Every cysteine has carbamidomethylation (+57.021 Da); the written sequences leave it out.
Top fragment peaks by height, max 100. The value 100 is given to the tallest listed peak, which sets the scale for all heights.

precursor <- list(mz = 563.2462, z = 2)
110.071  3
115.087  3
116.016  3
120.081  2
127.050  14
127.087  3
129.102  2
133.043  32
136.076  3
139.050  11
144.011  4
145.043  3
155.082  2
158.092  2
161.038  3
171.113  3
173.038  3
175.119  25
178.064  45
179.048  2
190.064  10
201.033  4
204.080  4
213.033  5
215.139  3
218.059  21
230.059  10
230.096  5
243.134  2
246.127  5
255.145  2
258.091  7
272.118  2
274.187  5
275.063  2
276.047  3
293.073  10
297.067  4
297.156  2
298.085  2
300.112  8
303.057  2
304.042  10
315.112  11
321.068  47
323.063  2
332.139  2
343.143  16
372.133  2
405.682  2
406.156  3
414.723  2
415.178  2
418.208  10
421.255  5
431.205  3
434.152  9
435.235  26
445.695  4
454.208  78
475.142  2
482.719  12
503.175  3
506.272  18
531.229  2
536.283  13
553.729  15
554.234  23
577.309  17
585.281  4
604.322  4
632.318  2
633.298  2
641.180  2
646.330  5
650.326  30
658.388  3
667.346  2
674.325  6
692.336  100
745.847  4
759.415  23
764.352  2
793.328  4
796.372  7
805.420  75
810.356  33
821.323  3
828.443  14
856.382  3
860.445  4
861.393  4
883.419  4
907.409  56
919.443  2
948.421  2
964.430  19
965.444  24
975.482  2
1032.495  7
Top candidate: CCIS(fo)AAPYR
Certainty: 90%
Chemical formula: C46H72N14O15S2 | Precursor error: +3.1 ppm | Matched intensity: 40% | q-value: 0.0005 | From protein: Keratin, type II cuticular Hb5 (KRT85, P78386) | Protein's organism: Homo sapiens | Stretches of unproven order: P7-Y8
Matched peaks: a1 (133.043) | immonium Y (136.076) | y1-NH3 (158.092) | y1 (175.119) | a2 (293.073) | b2-H2O (303.057) | b2 (321.068) | a3 (406.156) | y3-NH3 (418.208) | b3 (434.152) | y3 (435.235) | y4 (506.272) | prec-H2O²⁺ (554.234) | y5 (577.309) | y6-H2O (674.325) | y6 (692.336) | y7 (805.420) | y8-NH3 (948.421) | y8 (965.444)

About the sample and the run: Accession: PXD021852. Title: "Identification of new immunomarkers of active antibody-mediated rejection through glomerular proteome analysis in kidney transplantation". Species: Homo sapiens. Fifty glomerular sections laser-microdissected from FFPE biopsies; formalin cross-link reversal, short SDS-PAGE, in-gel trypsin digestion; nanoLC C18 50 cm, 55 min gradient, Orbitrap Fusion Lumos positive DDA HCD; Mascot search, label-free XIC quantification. Recorded for this sample: material: laser-microdissected glomeruli from FFPE kidney allograft biopsy. The protein sample was treated with trypsin for digestion. What were the spectra measured on? Orbitrap Fusion Lumos.